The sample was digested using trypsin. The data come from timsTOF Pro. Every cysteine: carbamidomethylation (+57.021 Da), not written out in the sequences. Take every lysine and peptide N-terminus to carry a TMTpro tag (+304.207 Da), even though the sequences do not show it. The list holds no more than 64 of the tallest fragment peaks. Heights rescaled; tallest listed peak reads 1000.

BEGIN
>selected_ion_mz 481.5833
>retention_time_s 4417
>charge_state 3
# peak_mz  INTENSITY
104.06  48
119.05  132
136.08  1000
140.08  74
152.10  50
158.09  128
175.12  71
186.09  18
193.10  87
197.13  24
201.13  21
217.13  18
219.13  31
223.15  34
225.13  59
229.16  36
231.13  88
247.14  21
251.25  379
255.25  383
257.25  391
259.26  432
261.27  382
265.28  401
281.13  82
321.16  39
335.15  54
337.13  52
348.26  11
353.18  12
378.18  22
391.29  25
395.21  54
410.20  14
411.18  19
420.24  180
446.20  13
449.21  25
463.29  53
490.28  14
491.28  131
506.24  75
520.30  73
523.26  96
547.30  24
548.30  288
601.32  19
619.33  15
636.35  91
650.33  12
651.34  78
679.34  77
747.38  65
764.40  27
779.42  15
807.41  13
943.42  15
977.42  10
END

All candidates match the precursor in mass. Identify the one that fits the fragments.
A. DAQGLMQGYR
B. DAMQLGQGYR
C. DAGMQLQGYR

C, that is, DAGMQLQGYR. Matched b and y ions: 6 for A, 5 for B and 10 for C.

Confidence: 99%
Fragment annotation: 104.06: Imm-M, 136.08: Imm-Y, 158.09: y1-NH3, 175.12: y1, 186.09: int QG, 321.16: y2-NH3, 378.18: y3-NH3, 395.21: y3, 420.24: b1, 463.29: a2, 491.28: b2, 506.24: y4-NH3, 520.30: a3, 523.26: y4, 548.30: b3, 619.33: y5-NH3, 636.35: y5, 651.34: a4, 679.34: b4, 747.38: y6-NH3, 764.40: y6, 807.41: b5